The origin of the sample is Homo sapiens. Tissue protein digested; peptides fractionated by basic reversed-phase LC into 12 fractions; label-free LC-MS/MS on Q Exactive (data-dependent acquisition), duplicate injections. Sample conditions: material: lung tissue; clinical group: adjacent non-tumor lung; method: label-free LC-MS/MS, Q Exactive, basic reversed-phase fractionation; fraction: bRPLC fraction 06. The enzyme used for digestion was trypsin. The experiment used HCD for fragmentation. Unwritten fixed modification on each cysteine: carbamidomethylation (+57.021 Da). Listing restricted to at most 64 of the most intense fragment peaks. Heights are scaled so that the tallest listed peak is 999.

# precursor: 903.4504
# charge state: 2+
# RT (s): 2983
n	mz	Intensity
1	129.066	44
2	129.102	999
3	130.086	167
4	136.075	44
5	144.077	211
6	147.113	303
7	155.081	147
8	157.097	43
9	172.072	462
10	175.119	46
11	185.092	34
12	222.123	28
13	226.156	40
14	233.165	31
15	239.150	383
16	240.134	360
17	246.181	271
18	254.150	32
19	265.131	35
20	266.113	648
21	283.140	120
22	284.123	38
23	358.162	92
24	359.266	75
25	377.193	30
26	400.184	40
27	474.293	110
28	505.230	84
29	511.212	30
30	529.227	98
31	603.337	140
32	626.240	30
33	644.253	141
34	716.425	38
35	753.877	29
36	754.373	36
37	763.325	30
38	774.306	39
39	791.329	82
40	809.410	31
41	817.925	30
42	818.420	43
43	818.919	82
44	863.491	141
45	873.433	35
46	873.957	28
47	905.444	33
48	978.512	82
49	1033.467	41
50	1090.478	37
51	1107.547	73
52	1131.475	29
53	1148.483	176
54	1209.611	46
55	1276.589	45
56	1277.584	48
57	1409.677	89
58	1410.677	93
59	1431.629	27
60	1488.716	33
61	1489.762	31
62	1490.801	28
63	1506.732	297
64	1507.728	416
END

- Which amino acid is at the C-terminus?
  K = lysine.

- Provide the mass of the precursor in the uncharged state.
  The calculation (m/z − 1.00728) × 2 returns 1804.886 Da.

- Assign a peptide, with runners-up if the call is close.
  1. [Carbamyl]-QKPSNTEDFIEDIVK [0.99]

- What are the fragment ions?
  y1-H2O (129.102), y1-NH3 (130.086), a1 (144.077), y1 (147.113), b1 (172.072), y2 (246.181), b2-NH3 (283.140), int IED (358.162), y3 (359.266), int PSNT (400.184), y4 (474.293), int EDFI (505.230), int PSNTE (529.227), y5 (603.337), int PSNTED (644.253), y6 (716.425), y13++ (753.877), y13++ isotope (754.373), y14-NH3++ (809.410), y14++ (817.925), y14++ isotope (818.420), y14++ 2nd isotope (818.919), y7 (863.491), y8 (978.512), b9 (1090.478), y9 (1107.547), y12 (1409.677), y12 isotope (1410.677), y13-H2O (1488.716), y13 (1506.732), y13 isotope (1507.728)

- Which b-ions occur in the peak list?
  b1 and b9.